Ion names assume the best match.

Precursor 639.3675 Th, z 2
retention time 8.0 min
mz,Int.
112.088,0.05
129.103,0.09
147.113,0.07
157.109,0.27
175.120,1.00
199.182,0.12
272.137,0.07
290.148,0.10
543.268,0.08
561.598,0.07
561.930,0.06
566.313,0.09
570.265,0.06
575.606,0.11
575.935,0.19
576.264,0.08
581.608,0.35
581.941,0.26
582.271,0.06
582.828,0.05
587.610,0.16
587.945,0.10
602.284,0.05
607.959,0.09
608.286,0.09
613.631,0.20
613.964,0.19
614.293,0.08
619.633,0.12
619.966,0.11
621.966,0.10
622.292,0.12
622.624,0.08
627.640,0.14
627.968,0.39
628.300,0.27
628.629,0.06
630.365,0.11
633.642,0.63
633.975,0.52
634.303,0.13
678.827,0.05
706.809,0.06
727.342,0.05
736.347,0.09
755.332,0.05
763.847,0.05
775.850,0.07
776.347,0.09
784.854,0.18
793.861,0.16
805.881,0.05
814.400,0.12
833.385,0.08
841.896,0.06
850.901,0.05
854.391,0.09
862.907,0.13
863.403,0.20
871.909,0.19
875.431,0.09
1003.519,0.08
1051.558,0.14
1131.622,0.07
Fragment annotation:
147.113	y1
1051.558	y8
582.828	y9^2+
875.431	b7
1003.519	b8
1131.622	b9
566.313	b9^2+
129.103	y1-H2O
199.182	a2
630.365	precursor-H2O^2+
112.088	imm. R-NH3
Sequence: IIDFDRDKKK - strong, 90%
Matched intensity: 11%
Bond coverage: 5 of 9
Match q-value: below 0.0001
Source protein: 4-hydroxy-3-methylbut-2-enyl diphosphate reductase (ispH, A0A8S0WGN4)
Position in protein: 462-471
Residues the ladder does not order: D3-D7

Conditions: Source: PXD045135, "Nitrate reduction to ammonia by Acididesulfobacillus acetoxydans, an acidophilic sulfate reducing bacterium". Taxonomy: Acididesulfobacillus acetoxydans. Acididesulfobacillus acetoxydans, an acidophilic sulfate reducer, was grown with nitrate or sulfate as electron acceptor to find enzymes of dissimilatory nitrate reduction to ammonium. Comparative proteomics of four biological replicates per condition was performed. Recorded for this sample: strain: DSM 29876; material: cells; medium: anoxic basal medium with glycerol and yeast extract; time: mid-exponential phase; treatment: nitrate as electron acceptor (20 mM nitrate). Digestion enzyme: trypsin. Mass spectrometer Orbitrap Exploris 480, fragmentation HCD.